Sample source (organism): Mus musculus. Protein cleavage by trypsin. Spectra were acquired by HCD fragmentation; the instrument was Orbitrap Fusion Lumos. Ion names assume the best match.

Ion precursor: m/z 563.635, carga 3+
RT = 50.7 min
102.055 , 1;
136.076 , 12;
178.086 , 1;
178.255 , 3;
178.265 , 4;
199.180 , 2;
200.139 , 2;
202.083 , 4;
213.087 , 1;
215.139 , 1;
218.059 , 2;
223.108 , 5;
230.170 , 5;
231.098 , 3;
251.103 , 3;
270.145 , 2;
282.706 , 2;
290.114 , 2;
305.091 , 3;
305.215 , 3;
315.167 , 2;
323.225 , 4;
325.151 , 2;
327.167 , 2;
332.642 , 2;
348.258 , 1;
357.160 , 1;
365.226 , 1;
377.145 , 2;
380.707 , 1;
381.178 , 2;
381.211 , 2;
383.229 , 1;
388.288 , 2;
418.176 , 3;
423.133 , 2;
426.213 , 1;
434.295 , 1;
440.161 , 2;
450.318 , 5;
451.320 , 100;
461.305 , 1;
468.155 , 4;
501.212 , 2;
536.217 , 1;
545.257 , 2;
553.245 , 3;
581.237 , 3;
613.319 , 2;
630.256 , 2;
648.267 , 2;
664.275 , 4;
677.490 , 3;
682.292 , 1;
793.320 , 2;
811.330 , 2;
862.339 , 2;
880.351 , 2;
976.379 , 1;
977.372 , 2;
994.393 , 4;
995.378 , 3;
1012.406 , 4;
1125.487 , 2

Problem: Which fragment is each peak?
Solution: 451.320 is y1 | 282.706 is y2^2 | 677.490 is y3 | 251.103 is b2 | 468.155 is b4 | 581.237 is b5 | 682.292 is b6 | 811.330 is b7 | 1012.406 is b9 | 1125.487 is b10 | 434.295 is y1-17 | 290.114 is b3-18 | 664.275 is b6-18 | 793.320 is b7-18 | 880.351 is b8-18 | 994.393 is b9-18 | 995.378 is b9-17 | 223.108 is a2 | 440.161 is a4 | 553.245 is a5 | 202.083 is internal SN | 213.087 is internal TE-18 | 215.139 is internal LT | 218.059 is internal GC(cam) | 231.098 is internal TE | 305.091 is internal SGC(cam) | 315.167 is internal SNL | 418.176 is internal SGC(cam)L | 102.055 is immonium E | 136.076 is immonium Y | 305.215 is cleaved tag

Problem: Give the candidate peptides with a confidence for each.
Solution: YSGC(cam)LTESNLIK(tmtpro) (confidence 99%)

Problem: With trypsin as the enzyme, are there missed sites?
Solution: It has none.